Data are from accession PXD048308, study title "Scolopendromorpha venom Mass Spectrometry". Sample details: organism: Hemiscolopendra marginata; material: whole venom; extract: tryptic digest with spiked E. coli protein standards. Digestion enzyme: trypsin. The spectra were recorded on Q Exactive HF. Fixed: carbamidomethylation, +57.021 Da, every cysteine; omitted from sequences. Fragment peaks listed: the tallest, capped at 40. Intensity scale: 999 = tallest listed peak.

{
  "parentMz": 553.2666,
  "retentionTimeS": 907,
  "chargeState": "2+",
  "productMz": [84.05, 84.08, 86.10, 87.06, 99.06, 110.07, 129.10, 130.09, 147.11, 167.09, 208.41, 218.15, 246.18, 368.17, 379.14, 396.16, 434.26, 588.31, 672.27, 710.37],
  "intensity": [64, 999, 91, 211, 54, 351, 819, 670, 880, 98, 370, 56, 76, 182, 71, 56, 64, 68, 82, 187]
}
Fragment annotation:
- 147.11: y(1)
- 246.18: y(2)
- 434.26: y(4)
- 710.37: y(6)
- 396.16: b(4)
- 672.27: b(6)
- 129.10: y(1)-H2O
- 130.09: y(1)-NH3
- 379.14: b(4)-NH3
- 368.17: a(4)
- 84.05: imm. E-H2O
- 84.08: imm. K-NH3
- 87.06: imm. N
- 110.07: imm. H
Top hit: GSNHFESTVK (highly likely)
PTMs: none
Error: -1.2 ppm
Share of listed intensity explained: 86%
Source protein: Venom protein (A0A646QDF2)
Protein positions: 63-72
Measured neutral mass: 1104.519 Da
Order not fixed by the main ion series: G1-H4, F5-E6, S7-T8